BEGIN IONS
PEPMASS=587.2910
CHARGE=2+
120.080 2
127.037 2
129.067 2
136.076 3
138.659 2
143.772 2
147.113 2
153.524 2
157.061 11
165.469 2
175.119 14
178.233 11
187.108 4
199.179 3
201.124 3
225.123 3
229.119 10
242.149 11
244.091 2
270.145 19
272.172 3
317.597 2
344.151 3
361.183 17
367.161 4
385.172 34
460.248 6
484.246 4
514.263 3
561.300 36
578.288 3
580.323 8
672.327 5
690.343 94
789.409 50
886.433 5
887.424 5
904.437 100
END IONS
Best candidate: [+27.9949]-QIDVETVGER
Confidence in the match: strong
PTMs: formylation on the N-terminus
Formula: C48H80N14O20
Calculated monoisotopic mass: 1172.5673 Da
Share of listed intensity explained: 87%
Bonds covered: 8 of 9
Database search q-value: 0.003
Assigned peaks: 129.067 -> a1; 157.061 -> b1; 175.119 -> y1; 201.124 -> internal-TV; 229.119 -> internal-ID; 242.149 -> a2; 270.145 -> b2; 361.183 -> y3; 367.161 -> b3-H2O; 385.172 -> b3; 460.248 -> y4; 484.246 -> b4; 561.300 -> y5; 578.288 -> precursor-H2O++; 672.327 -> y6-H2O; 690.343 -> y6; 789.409 -> y7; 886.433 -> y8-H2O; 904.437 -> y8

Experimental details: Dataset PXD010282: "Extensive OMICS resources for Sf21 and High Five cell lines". The study's record names Spodoptera frugiperda and Trichoplusia ni. Sample conditions: strain: High Five; material: cells; extract: tryptic peptides, high pH reversed-phase prefractionated; method: MaxQuant Andromeda peak list, HCD FTMS. The peptides come from proteins digested with trypsin. These are deconvoluted peaks, so an ion of higher charge, the precursor included, can appear at its 1+ m/z.